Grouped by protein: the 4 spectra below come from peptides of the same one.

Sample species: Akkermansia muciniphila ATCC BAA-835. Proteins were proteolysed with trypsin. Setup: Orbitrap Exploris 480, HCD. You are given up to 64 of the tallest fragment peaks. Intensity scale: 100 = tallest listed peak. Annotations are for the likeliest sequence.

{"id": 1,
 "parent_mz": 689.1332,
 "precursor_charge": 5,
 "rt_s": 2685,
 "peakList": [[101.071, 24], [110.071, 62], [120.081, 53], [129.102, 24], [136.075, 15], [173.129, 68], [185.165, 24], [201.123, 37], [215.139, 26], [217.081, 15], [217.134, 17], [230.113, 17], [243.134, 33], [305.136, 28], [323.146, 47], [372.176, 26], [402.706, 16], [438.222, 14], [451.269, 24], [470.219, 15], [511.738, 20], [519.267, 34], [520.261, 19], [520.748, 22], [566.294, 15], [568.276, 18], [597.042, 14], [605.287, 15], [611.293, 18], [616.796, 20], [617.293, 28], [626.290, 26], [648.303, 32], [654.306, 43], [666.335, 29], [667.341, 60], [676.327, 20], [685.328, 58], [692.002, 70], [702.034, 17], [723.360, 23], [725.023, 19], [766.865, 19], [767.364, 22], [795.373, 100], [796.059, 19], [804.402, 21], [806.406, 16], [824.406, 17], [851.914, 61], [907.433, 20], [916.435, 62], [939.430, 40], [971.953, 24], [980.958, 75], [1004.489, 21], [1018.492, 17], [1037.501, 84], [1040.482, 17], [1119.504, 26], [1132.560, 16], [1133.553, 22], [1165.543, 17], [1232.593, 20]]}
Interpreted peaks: [(101.071, "imm Q"), (110.071, "imm H"), (120.081, "imm F"), (136.075, "imm Y"), (173.129, "internal TV-CO"), (201.123, "internal TV"), (215.139, "internal LE-CO"), (217.081, "internal TD"), (230.113, "internal TQ"), (243.134, "internal LE"), (305.136, "b3-H2O"), (323.146, "b3"), (372.176, "internal LEE"), (402.706, "y6²⁺"), (438.222, "y7²⁺"), (451.269, "y3"), (470.219, "b9²⁺"), (511.738, "b10-H2O²⁺"), (519.267, "b5"), (520.748, "b10²⁺"), (566.294, "y4"), (568.276, "y14³⁺"), (611.293, "y15³⁺"), (616.796, "y10²⁺"), (617.293, "internal PVFGTD"), (626.290, "b12-H2O²⁺"), (654.306, "y16³⁺"), (666.335, "b6"), (667.341, "y5"), (676.327, "b13-NH3²⁺"), (685.328, "y11²⁺"), (692.002, "y17³⁺"), (723.360, "b7"), (725.023, "y18³⁺"), (766.865, "y12²⁺"), (767.364, "y12²⁺ M+1"), (795.373, "y13²⁺"), (804.402, "y6"), (806.406, "b8-H2O"), (824.406, "b8"), (851.914, "y14²⁺"), (907.433, "y15-H2O²⁺"), (916.435, "y15²⁺"), (939.430, "b9"), (971.953, "y16-H2O²⁺"), (980.958, "y16²⁺"), (1004.489, "y8"), (1037.501, "y17²⁺"), (1040.482, "b10"), (1119.504, "y9"), (1232.593, "y10")]
Sequences that fit:
1. GQHPVFGTDTQTVLEEIGYHLDEAHTDLYR [0.99]

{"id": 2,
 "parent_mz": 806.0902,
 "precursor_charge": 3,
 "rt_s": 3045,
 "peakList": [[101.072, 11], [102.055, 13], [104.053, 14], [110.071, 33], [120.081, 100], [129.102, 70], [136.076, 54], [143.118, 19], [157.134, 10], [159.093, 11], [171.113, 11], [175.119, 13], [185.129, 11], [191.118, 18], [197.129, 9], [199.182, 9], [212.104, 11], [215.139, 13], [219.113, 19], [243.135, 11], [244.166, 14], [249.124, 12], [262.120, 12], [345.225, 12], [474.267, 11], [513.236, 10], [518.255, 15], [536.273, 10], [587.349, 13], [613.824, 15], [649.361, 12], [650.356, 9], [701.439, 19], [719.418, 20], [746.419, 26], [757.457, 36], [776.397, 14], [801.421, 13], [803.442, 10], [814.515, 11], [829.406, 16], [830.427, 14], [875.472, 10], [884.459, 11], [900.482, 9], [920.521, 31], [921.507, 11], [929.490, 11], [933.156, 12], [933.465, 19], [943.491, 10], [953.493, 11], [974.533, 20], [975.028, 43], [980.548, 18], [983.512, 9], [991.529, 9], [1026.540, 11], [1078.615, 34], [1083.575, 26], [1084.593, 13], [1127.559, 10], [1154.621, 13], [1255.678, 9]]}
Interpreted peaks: [(102.055, "imm E"), (136.076, "imm Y"), (175.119, "y1"), (244.166, "a3"), (345.225, "y3"), (474.267, "y4"), (518.255, "b5-H2O"), (536.273, "b5"), (587.349, "y5"), (649.361, "b6"), (746.419, "b7"), (757.457, "y7"), (884.459, "y16²⁺"), (920.521, "y8"), (943.491, "b9-H2O"), (1083.575, "y9"), (1154.621, "y10"), (1255.678, "y11")]
Sequences that fit:
1. SAITYIPNTAETAYYGLLEGLR [0.99]

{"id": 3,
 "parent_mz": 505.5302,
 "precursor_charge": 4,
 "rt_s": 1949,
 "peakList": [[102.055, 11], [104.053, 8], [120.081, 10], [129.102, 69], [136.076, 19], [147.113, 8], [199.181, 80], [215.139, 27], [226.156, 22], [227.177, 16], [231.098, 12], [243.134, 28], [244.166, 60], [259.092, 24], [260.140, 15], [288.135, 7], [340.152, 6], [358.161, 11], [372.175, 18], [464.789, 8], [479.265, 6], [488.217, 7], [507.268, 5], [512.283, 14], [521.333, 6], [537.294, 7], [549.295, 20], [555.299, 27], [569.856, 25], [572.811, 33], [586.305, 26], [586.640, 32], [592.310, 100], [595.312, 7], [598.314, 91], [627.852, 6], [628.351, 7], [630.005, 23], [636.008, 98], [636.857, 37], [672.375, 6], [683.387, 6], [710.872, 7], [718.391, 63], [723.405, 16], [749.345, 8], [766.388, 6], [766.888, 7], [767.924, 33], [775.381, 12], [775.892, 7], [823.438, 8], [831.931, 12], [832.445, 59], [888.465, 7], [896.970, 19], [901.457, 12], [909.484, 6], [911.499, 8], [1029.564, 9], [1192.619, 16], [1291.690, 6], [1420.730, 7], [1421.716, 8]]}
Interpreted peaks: [(102.055, "imm E"), (129.102, "y1-H2O"), (136.076, "imm Y"), (147.113, "y1"), (199.181, "a2"), (215.139, "internal LE-CO"), (226.156, "y2-H2O"), (227.177, "b2"), (231.098, "internal EE-CO"), (243.134, "internal LE"), (244.166, "y2"), (259.092, "internal EE"), (340.152, "internal EEV-H2O"), (358.161, "internal EEV"), (372.175, "internal LEE"), (479.265, "y12³⁺"), (512.283, "y13³⁺"), (537.294, "y9²⁺"), (555.299, "y14³⁺"), (572.811, "y10²⁺"), (598.314, "y15³⁺"), (627.852, "y11-H2O²⁺"), (628.351, "y11-NH3²⁺"), (636.008, "y16³⁺"), (636.857, "y11²⁺"), (718.391, "y12²⁺"), (767.924, "y13²⁺"), (823.438, "y14-H2O²⁺"), (832.445, "y14²⁺"), (888.465, "b15²⁺"), (896.970, "y15²⁺")]
Sequences that fit:
1. LLEEVYKACREELAKPK [0.99]

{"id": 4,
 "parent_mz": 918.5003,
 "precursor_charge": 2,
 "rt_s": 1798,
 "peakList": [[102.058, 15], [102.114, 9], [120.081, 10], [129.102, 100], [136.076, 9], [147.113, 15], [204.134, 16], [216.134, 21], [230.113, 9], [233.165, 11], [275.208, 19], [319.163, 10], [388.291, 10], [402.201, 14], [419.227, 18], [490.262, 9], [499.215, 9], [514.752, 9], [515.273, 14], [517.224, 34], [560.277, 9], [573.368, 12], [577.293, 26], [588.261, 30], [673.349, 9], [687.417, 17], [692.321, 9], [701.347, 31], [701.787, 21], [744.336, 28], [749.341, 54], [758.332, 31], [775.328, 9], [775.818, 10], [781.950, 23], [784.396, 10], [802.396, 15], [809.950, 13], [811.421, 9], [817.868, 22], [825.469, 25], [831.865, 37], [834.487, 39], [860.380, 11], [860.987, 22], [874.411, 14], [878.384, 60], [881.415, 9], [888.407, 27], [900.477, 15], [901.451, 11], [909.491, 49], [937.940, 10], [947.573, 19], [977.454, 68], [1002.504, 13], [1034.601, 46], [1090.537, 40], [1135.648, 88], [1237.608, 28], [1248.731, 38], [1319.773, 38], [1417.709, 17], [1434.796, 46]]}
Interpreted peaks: [(120.081, "imm F"), (129.102, "y1-H2O"), (147.113, "y1"), (216.134, "internal SK"), (275.208, "y2"), (388.291, "y3"), (402.201, "b4"), (499.215, "b5-H2O"), (517.224, "b5"), (573.368, "y5"), (588.261, "b6"), (673.349, "a7"), (687.417, "y6"), (701.347, "b7"), (781.950, "y14²⁺"), (784.396, "b8-H2O"), (802.396, "b8"), (825.469, "y15²⁺"), (834.487, "y7"), (860.987, "y16²⁺"), (909.491, "precursor-H2O²⁺"), (947.573, "y8"), (1002.504, "b10"), (1034.601, "y9"), (1135.648, "y10"), (1248.731, "y11"), (1319.773, "y12"), (1434.796, "y13")]
Sequences that fit:
1. DASKDALTSIFNGQIKK [0.99]

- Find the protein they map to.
  Glutamine amidotransferase class-II (Amuc_0458, B2UNI4).

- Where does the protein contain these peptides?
  DASKDALTSIFNGQIKK (73-89), GQHPVFGTDTQTVLEEIGYHLDEAHTDLYR (171-200), SAITYIPNTAETAYYGLLEGLR (361-382), LLEEVYKACREELAKPK (531-547).

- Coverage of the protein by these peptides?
  86 of 639 amino acid residues (13%).